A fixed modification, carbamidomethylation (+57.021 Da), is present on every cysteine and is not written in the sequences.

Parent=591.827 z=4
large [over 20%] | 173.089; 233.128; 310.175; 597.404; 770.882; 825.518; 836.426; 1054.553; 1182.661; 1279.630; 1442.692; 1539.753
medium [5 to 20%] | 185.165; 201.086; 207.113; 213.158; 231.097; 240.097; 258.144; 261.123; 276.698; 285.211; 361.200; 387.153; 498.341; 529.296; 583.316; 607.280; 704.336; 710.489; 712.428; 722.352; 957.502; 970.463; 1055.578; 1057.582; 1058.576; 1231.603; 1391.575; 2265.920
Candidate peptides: {"KKQIVIDPYTEGRPPAFNYK": "good, 90%"}
Mods: none | Calculated mass: 2363.2638 Da | Backbone bonds with an ion: 9 of 19 | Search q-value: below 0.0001 | Species: Sordaria macrospora | Neutral mass: 2363.279 Da | Order not fixed by the main ion series: Q3-I4, T10-R13, P14-N18, Y19-K20
Labelled peaks: 1279.630 (y11), 1539.753 (y13), 233.128 (PY-CO internal), 836.426 (y7), 597.404 (b5), 825.518 (b7), 1054.553 (y18++), 310.175 (y2), 1442.692 (y12), 704.336 (PYTEGR internal), 185.165 (IV-CO internal), 710.489 (b6), 261.123 (PY internal), 231.097 (TE internal), 498.341 (b4), 213.158 (IV internal), 722.352 (y6-NH3)

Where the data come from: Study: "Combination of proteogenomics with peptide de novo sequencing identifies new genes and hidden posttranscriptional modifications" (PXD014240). This sample is of Sordaria macrospora origin. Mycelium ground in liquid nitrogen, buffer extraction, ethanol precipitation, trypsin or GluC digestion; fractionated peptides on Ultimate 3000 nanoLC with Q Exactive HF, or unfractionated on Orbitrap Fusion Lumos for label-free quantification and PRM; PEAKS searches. Sample details: strain: R19027 (wild type); genotype: wild type; genome: PRJNA391581; material: mycelium; time: 7 days; medium: BMM liquid medium; method: trypsin digestion, pH 8. Digestion was done with trypsin.